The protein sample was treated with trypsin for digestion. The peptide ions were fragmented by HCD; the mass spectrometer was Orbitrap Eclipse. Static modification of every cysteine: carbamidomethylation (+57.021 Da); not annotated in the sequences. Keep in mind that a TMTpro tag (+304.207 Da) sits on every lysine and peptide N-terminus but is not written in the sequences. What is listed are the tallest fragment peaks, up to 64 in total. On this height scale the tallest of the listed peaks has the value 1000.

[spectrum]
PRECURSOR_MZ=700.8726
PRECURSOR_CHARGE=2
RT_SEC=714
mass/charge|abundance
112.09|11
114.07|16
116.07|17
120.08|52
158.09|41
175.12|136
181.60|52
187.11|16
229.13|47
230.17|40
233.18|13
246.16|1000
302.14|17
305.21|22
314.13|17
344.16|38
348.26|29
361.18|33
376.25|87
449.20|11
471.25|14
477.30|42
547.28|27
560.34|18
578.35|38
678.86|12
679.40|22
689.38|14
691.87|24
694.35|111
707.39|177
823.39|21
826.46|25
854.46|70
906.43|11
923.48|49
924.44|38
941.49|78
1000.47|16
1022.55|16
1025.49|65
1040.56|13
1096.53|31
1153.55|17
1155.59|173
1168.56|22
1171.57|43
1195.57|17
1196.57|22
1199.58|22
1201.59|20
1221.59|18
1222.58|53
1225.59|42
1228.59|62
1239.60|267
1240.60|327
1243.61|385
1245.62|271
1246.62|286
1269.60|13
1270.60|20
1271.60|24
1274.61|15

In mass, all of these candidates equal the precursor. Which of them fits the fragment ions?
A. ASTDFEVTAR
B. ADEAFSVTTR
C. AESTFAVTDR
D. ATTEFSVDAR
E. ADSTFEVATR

Choose D, ATTEFSVDAR. Matched b and y ions by option: 5 for A, 3 for B, 3 for C, 16 for D and 3 for E.

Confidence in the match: 99%
Peak assignments: 175.12: y(1), 246.16: y(2), 361.18: y(3), 547.28: y(5), 694.35: y(6), 823.39: y(7), 924.44: y(8), 1025.49: y(9), 376.25: b(1), 477.30: b(2), 578.35: b(3), 707.39: b(4), 854.46: b(5), 941.49: b(6), 1040.56: b(7), 1155.59: b(8), 158.09: y(1)-NH3, 229.13: y(2)-NH3, 344.16: y(3)-NH3, 906.43: y(8)-H2O, 560.34: b(3)-H2O, 689.38: b(4)-H2O, 923.48: b(6)-H2O, 1022.55: b(7)-H2O, 348.26: a(1), 679.40: a(4), 826.46: a(5), 691.87: parent-H2O++, 187.11: int. SV, 302.14: int. SVD, 449.20: int. FSVD, 112.09: R-NH3 immonium, 120.08: F immonium, 305.21: intact tag